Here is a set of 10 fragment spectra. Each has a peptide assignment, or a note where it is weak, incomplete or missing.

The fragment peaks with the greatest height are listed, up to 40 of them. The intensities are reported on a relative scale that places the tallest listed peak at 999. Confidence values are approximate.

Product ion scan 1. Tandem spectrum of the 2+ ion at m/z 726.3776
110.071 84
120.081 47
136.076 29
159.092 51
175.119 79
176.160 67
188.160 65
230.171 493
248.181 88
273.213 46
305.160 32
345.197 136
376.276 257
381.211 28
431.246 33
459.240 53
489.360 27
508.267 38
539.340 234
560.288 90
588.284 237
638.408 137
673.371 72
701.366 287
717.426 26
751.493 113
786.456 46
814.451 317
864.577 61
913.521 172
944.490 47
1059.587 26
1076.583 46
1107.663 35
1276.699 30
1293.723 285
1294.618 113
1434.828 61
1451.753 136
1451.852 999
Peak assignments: 175.119 = y1 +R; 508.267 = y3 +WF; 944.490 = b6; 305.160 = y2-NH3; 1451.753 = p; 120.081 = imm. F; 159.092 = imm. W; 230.171 = cleaved tag
Top candidate: (tmt)-NETQIEWFR - 0.35; alternatively none of these - 0.65

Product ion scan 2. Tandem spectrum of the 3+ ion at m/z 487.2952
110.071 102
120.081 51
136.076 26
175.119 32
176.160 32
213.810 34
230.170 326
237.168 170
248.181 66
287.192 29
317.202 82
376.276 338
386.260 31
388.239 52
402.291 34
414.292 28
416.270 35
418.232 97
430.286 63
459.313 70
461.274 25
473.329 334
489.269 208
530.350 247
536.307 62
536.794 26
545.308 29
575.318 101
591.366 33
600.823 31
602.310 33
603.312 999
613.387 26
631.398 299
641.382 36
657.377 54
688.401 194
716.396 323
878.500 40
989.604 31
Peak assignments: 376.276 = y1 +K(tmt); 473.329 = y2 +P; 237.168 = y2++; 530.350 = y3 +G; 631.398 = y4 +T; 287.192 = b1 +(tmt)-G; 418.232 = b2 +M; 489.269 = b3 +A; 603.312 = b4 +N; 716.396 = b5 +L; 613.387 = y4-H2O; 461.274 = a3; 575.318 = a4; 688.401 = a5; 230.170 = cleaved tag
Top candidate: (tmt)-GMANLLTGPK(tmt) - 0.99
Calculated monoisotopic mass: 1458.8634 Da | Error: +0.2 ppm | Share of listed intensity explained: 77% | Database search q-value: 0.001 | Protein: Synaptic vesicle membrane protein VAT-1 homolog (VAT1, Q99536)

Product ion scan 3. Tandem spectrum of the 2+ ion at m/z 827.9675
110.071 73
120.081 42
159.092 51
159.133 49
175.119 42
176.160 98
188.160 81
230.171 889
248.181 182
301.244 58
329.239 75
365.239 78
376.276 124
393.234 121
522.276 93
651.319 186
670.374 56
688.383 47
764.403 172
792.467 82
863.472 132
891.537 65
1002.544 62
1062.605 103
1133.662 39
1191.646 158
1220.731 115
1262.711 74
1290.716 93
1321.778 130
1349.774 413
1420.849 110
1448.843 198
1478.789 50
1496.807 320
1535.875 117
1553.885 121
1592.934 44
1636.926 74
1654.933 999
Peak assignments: 792.467 = y5; 891.537 = y6 +V; 1133.662 = y8 +EI; 1262.711 = y9 +E; 393.234 = b1 +(tmt)-Y; 522.276 = b2 +E; 651.319 = b3 +E; 764.403 = b4 +I; 863.472 = b5 +V; 1220.731 = b6 +K(tmt); 1349.774 = b7 +E; 1448.843 = b8 +V; 1535.875 = b9 +S; 365.239 = a1; 1321.778 = a7; 1420.849 = a8; 1654.933 = p; 230.171 = cleaved tag
Top candidate: (tmt)-YEEIVK(tmt)EVST - 0.99
Calculated monoisotopic mass: 1653.9231 Da | Error: -1.6 ppm | Share of listed intensity explained: 67% | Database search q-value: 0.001

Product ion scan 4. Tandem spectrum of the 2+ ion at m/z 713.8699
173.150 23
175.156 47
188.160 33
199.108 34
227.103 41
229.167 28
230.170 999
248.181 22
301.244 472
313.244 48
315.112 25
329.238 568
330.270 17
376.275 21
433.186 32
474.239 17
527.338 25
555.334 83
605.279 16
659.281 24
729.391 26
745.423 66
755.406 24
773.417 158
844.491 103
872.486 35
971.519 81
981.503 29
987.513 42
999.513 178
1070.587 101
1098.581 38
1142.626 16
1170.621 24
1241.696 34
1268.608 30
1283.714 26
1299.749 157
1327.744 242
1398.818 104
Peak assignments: none
Top candidate: none found

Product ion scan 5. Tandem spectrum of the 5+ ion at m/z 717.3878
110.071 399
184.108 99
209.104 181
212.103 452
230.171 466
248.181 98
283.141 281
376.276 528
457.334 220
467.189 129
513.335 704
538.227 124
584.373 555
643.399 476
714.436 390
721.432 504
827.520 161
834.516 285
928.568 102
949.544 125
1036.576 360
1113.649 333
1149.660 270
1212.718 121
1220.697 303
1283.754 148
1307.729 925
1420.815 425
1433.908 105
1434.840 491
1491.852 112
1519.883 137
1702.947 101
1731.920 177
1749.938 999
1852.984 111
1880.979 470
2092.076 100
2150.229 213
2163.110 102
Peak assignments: 376.276 = y1 +K(tmt); 513.335 = y2 +H; 584.373 = y3 +A; 721.432 = y4 +H; 834.516 = y5 +L; 949.544 = y6 +D; 1036.576 = y7 +S; 1149.660 = y8 +L; 1220.697 = y9 +A; 1307.729 = y10 +S; 1491.852 = y12 +AL; 1702.947 = y14 +PN; 457.334 = b2 +K(tmt)V; 643.399 = b4 +AD; 714.436 = b5 +A; 827.520 = b6 +L; 928.568 = b7 +T; 1113.649 = b9 +NA; 1212.718 = b10 +V; 1283.754 = b11 +A; 1420.815 = b12 +H; 1519.883 = b13 +V; 1749.938 = b15 +DD; 1880.979 = b16 +M; 2092.076 = b18 +PN; 2163.110 = b19 +A; 1731.920 = b15-H2O; 1852.984 = a16; 184.108 = internal PN-CO; 209.104 = internal AH; 212.103 = internal PN; 283.141 = internal PNA; 467.189 = internal HVDD; 110.071 = imm. H; 230.171 = cleaved tag
Top candidate: K(tmt)VADALTNAVAHVDDMPNALSALSDLHAHK(tmt) - 0.99
Calculated monoisotopic mass: 3581.9030 Da | Error: -0.1 ppm | Share of listed intensity explained: 92% | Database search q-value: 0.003 | Protein: Hemoglobin subunit alpha (HBA1, P69905)

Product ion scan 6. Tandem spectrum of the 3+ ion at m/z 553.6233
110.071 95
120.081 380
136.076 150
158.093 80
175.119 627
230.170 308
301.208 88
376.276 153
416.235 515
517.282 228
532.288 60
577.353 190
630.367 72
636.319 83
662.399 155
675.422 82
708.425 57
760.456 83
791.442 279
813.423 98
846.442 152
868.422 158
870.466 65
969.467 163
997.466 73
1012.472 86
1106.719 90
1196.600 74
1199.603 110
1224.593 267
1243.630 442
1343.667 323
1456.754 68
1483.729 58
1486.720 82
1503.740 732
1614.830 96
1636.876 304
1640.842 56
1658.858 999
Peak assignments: 175.119 = y1 +R; 662.399 = y5; 791.442 = y6 +E; 1243.630 = y10; 301.208 = b1 +(tmt)-A; 416.235 = b2 +D; 517.282 = b3 +T; 630.367 = b4 +L; 868.422 = b6 +TD(na); 997.466 = b7 +E; 1224.593 = b9 +IN; 158.093 = y1-NH3; 532.288 = y4-NH3; 1012.472 = y8-NH3; 969.467 = a7; 1196.600 = a9; 1658.858 = p; 120.081 = imm. F; 230.170 = cleaved tag
Top candidate: (tmt)-ADTLTDEINFLR with a sodium ion in place of a proton (+21.982 Da); the site is not settled - 0.90

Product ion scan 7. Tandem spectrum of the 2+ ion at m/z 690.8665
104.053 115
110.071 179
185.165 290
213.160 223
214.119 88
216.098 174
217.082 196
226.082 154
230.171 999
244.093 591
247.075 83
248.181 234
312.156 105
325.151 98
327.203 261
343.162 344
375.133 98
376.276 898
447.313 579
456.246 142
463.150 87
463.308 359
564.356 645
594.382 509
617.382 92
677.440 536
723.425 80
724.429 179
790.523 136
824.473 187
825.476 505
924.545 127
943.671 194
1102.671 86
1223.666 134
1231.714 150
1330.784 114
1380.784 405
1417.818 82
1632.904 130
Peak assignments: 376.276 = y1 +K(tmt); 463.308 = y2 +S; 564.356 = y3 +T; 677.440 = y4 +I; 790.523 = y5 +I; 217.082 = b2 +TD; 463.150 = b4 +MD; 375.133 = internal MDQ; 104.053 = imm. M; 230.171 = cleaved tag
Top candidate: TDMDQIITSK(tmt) - 0.99
Calculated monoisotopic mass: 1379.7169 Da | Error: +1.1 ppm | Share of listed intensity explained: 38% | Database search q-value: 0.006 | Protein: Protein Niban 2 (NIBAN2, Q96TA1)

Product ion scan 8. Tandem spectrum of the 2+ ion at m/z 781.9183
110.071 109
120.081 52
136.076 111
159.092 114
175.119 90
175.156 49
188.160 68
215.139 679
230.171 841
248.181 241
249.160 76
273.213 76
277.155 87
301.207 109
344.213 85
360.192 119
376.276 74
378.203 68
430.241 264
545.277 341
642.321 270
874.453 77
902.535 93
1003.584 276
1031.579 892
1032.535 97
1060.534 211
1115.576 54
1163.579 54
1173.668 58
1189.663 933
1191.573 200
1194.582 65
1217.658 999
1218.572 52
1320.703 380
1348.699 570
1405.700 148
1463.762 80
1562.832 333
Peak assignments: 215.139 = y2 +PV; 301.207 = b1 +(tmt)-A; 545.277 = b3 +ED; 902.535 = b4 +K(tmt); 1031.579 = b5 +E; 1217.658 = b6 +W; 1348.699 = b7 +M; 1115.576 = y7-H2O; 273.213 = a1; 1003.584 = a5; 1189.663 = a6; 1320.703 = a7; 1562.832 = p; 159.092 = imm. W; 230.171 = cleaved tag
Top candidate: (tmt)-AEDK(tmt)EWMPV - 0.99
Calculated monoisotopic mass: 1561.8216 Da | Error: +0.3 ppm | Share of listed intensity explained: 70% | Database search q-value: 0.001 | Protein: Small ribosomal subunit protein uS5 (RPS2, P15880)

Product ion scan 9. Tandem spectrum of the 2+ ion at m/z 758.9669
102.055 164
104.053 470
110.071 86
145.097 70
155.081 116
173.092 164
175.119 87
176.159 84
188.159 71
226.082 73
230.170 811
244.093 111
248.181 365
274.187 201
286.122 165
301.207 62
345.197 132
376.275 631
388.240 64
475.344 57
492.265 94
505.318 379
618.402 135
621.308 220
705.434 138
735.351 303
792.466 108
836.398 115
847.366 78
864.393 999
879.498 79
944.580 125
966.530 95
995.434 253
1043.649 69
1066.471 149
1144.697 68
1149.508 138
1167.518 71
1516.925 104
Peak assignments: 376.275 = y1 +K(tmt); 301.207 = b1 +(tmt)-A; 388.240 = b2 +S; 1516.925 = p; 230.170 = cleaved tag
Top candidate: (tmt)-ASWINGAVIK(tmt) - 0.25; alternatively none of these - 0.75

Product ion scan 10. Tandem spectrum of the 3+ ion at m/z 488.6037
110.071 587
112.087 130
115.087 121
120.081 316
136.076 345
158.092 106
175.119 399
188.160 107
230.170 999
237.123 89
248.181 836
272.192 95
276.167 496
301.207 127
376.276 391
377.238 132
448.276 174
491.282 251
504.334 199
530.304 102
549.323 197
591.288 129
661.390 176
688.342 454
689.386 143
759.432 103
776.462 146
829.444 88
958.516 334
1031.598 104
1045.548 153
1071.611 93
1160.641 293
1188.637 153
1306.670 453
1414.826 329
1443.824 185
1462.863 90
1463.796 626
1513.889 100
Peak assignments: 175.119 = y1 +R; 276.167 = y2 +T; 591.288 = y4 +WE; 688.342 = y5 +P; 301.207 = b1 +(tmt)-A; 448.276 = b2 +F; 549.323 = b3 +T; 776.462 = b5 +AR; 530.304 = b7++ +PW; 1188.637 = b8 +E; 158.092 = y1-NH3; 759.432 = b5-NH3; 1160.641 = a8; 1463.796 = p; 112.087 = imm. R-NH3; 120.081 = imm. F; 230.170 = cleaved tag
Top candidate: (tmt)-AFTARPWETR - 0.99
Calculated monoisotopic mass: 1462.7884 Da | Error: +0.6 ppm | Share of listed intensity explained: 48% | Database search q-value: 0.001 | Protein: NADH-ubiquinone oxidoreductase 75 kDa subunit, mitochondrial (NDUFS1, P28331)

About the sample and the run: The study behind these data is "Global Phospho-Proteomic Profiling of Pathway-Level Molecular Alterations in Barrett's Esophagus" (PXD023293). The biological material was derived from Homo sapiens. Protein digestion was performed with trypsin. Acquisition instrument: Q Exactive HF-X. Multiply charged fragments may be listed at their singly charged m/z, since the data were charge-deconvoluted.